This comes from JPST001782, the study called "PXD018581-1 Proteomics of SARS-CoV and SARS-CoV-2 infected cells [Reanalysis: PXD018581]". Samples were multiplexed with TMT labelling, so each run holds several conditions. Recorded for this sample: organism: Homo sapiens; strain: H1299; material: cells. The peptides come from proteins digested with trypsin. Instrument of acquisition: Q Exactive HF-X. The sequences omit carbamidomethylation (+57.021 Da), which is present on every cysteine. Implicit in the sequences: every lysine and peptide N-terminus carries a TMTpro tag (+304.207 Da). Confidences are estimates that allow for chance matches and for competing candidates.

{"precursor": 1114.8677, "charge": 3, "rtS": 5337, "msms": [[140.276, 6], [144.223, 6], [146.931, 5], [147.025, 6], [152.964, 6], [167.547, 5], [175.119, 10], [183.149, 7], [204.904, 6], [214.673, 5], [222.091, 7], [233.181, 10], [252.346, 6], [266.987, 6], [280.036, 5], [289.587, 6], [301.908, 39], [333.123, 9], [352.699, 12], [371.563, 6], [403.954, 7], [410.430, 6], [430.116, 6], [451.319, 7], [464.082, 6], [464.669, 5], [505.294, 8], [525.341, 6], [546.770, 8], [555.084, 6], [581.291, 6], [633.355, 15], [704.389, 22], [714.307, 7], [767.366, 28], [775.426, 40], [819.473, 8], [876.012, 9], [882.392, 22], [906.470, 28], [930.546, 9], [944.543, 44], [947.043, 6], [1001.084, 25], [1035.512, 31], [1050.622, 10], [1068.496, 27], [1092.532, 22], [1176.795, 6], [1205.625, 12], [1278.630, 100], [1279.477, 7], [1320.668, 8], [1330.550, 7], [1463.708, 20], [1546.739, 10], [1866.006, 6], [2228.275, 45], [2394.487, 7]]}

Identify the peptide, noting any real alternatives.
EAQAAMEGLNGQDLM(+15.99)GQPISVDWCFVR - almost certain, 99%

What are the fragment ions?
  175.119 y1
  333.123 internal-M(+15.99)GQ
  505.294 b2
  581.291 y4
  633.355 b3
  704.389 b4
  767.366 y5
  775.426 b5
  882.392 y6
  906.470 b6
  1035.512 b7
  1068.496 y8
  1092.532 b8
  1205.625 b9
  1278.630 y10
  1463.708 y12
  1546.739 y13-CH4SO